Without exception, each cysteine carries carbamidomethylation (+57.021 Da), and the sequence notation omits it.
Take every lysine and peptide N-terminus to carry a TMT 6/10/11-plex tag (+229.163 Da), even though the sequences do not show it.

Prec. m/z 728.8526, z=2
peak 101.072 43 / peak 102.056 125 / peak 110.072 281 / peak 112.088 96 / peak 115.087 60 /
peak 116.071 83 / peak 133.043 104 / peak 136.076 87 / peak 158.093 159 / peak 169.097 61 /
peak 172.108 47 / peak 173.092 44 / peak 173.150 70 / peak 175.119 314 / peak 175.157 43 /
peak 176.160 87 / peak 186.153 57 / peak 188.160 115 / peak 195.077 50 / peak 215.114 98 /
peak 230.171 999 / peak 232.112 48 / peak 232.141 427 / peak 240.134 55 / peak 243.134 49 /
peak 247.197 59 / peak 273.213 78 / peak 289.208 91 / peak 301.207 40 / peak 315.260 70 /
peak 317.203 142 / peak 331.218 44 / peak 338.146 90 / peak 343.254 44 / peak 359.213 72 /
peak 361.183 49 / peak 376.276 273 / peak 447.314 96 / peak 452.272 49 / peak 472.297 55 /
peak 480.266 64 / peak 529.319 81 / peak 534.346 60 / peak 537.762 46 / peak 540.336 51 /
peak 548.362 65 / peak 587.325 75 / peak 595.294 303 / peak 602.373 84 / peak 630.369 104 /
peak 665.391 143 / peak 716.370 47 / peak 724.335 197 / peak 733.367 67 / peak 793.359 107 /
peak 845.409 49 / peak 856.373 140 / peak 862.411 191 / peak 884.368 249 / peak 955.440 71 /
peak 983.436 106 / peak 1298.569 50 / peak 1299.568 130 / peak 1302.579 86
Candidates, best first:
1. SYDECVLEGR	almost certain, 99%
Chemical formula: C58[13C]4H98N15[15N]O22S; Theoretical neutral mass: 1455.6867 Da; Precursor mass error: +2.7 ppm; Intensity explained: 56%; Bonds covered: 9 of 9; Organism: Mus musculus
Peak labels: {"175.119": "y1+", "232.141": "y2+", "361.183": "y3+", "733.367": "y6+", "862.411": "y7+", "317.203": "b1+", "480.266": "b2+", "595.294": "b3+", "724.335": "b4+", "884.368": "b5+", "983.436": "b6+", "158.093": "y1-NH3+", "215.114": "y2-NH3+", "289.208": "a1+", "452.272": "a2+", "856.373": "a5+", "955.440": "a6+", "102.056": "Imm-E", "112.088": "Imm-R-NH3", "133.043": "Imm-C(cam)", "136.076": "Imm-Y", "230.171": "whole tag"}

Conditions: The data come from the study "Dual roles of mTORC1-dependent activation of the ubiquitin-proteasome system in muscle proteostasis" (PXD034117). This sample is of Mus musculus origin. Recorded for this sample: material: skeletal muscle. Proteins were cut into peptides with trypsin. Acquisition was done on Q Exactive HF.